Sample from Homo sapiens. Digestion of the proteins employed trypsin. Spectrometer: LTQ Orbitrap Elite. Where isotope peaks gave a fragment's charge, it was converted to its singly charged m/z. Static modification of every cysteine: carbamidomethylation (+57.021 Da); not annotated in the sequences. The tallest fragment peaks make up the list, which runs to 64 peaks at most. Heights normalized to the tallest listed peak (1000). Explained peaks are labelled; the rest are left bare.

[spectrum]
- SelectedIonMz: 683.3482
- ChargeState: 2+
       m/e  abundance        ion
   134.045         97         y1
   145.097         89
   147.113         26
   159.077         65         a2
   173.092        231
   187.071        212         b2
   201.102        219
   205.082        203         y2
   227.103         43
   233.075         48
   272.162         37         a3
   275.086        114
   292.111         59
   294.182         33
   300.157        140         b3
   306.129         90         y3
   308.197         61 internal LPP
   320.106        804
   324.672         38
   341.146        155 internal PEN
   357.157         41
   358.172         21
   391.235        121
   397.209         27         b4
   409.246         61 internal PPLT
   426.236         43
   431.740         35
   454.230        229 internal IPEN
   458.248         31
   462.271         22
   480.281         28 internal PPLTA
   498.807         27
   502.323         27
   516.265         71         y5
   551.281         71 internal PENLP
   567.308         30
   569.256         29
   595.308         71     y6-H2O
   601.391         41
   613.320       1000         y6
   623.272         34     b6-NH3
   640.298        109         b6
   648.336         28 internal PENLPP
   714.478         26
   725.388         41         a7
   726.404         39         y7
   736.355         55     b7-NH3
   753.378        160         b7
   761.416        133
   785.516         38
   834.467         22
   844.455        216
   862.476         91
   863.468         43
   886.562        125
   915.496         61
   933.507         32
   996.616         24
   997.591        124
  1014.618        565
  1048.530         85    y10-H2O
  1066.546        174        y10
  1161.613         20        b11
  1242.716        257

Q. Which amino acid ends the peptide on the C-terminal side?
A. Residue: aspartate (D).

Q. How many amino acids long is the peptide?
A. Length: 13 residues.

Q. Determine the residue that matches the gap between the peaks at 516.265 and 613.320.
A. The gap amounts to 97.055; the matching residue is proline (P) at residue mass 97.053.

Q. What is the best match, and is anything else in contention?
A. DAIPENLPPLTAD [very strong]

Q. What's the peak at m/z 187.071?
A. The peak at m/z 187.071 comes from b2, that is, the first 2 residues (DA), charge 1+.

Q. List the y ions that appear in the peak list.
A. y1, y2, y3, y5, y6, y7 and y10.